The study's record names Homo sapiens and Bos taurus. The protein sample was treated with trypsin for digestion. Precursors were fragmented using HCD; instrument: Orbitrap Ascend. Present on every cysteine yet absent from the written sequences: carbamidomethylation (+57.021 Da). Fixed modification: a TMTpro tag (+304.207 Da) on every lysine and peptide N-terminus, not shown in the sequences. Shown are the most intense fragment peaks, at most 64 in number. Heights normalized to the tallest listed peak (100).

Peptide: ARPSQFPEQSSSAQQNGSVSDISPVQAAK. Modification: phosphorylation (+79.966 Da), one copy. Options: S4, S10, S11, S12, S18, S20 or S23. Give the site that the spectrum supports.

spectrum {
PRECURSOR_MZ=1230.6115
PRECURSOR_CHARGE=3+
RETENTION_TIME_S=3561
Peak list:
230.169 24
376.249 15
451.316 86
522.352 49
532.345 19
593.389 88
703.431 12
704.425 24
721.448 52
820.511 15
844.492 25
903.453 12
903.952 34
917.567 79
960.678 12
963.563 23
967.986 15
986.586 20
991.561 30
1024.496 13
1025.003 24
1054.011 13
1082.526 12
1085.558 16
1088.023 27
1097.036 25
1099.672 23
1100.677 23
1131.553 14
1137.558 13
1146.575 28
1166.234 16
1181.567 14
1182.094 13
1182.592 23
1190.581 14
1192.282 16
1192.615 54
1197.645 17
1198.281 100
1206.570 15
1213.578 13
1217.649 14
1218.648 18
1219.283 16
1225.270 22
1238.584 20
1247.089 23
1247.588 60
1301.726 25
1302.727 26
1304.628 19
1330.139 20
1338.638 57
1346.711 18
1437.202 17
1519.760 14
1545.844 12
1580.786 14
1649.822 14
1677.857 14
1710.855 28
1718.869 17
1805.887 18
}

y8 at 1197.645 and b21²⁺ at 1247.089 can be matched with the modification on S23, but not with it on S20. The fragment evidence, y8 at 1197.645 and b21²⁺ at 1247.089, agrees with S23 but not with S18. y8 at 1197.645, b21²⁺ at 1247.089 and b14 at 1805.887 will fit S23 but will not fit S12. ARPSQFPEQSSSAQQNGSVSDIS[Phospho]PVQAAK, modified at S23.

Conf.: confident, 99%
Fragment matches: 451.32 is y1; 522.35 is y2; 593.39 is y3; 721.45 is y4; 820.51 is y5; 917.57 is y6; 1197.65 is y8; 376.25 is b1; 532.35 is b2; 844.49 is b5; 991.56 is b6; 1217.65 is b8; 1519.76 is b11; 1677.86 is b13; 1805.89 is b14; 903.45 is b14²⁺; 1024.50 is b16²⁺; 1247.09 is b21²⁺; 704.43 is y4-NH3; 986.59 is y7-H3PO4; 1099.67 is y8-H3PO4; 1301.73 is y10-H3PO4; 1088.02 is b18-NH3²⁺; 1137.56 is b19-NH3²⁺; 1238.58 is b21-NH3²⁺; 963.56 is a6; 1025.00 is b16²⁺+i; 1100.68 is y8-H3PO4+i; 1218.65 is b8+i; 1247.59 is b21²⁺+i; 1302.73 is y10-H3PO4+i